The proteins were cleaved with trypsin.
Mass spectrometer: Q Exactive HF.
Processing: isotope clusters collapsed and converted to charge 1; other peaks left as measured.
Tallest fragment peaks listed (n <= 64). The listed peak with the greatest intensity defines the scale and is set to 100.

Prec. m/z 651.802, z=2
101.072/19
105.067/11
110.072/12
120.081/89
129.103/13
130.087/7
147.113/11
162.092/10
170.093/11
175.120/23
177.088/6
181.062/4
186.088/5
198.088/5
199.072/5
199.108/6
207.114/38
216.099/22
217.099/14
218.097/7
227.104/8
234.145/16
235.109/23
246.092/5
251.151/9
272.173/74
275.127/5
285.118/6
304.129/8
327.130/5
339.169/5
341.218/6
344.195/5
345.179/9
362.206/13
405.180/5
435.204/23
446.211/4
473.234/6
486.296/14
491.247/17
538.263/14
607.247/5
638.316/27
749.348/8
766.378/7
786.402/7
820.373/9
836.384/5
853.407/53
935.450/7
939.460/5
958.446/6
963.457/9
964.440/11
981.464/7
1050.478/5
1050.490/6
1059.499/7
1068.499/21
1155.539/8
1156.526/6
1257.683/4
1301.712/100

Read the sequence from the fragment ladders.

The precursor appears at m/z 651.802 with charge 2+; its neutral mass is 1301.589 Da.

Reading the y ions from the C-terminus, with water plus a proton (19.018) as the start:
y1 147.113: +128.095 = K
y2 234.145: +87.032 = S
y3 362.206: +128.061 = Q
y4 491.247: +129.041 = E
y5 638.316: +147.069 = F
y6 766.378: +128.062 = Q
y7 853.407: +87.029 = S
y8 981.464: +128.057 = Q
y9 1068.499: +87.035 = S
y10 1155.539: +87.040 = S
From the end of the y ladder to the whole peptide (MH+): 147.06 = F

The peptide that matches is FSSQSQFEQSK, with a calculated mass of 1301.589 Da.

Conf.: near certain, 99%
Explained peaks: imm Q at 101.072; imm F at 120.081; y1-H2O at 129.103; y1-NH3 at 130.087; y1 at 147.113; int(SQ-H2O) at 198.088; a2 at 207.114; int(SQ) at 216.099; b2-H2O at 217.099; y2 at 234.145; b2 at 235.109; b3-H2O at 304.129; y3-H2O at 344.195; y3-NH3 at 345.179; y3 at 362.206; int(QFE) at 405.180; y4-H2O at 473.234; y4 at 491.247; y5 at 638.316; y6-NH3 at 749.348; y6 at 766.378; y7-NH3 at 836.384; y7 at 853.407; y8-H2O at 963.457; y8-NH3 at 964.440; y8 at 981.464; y9-H2O at 1050.490; y9 at 1068.499; y10 at 1155.539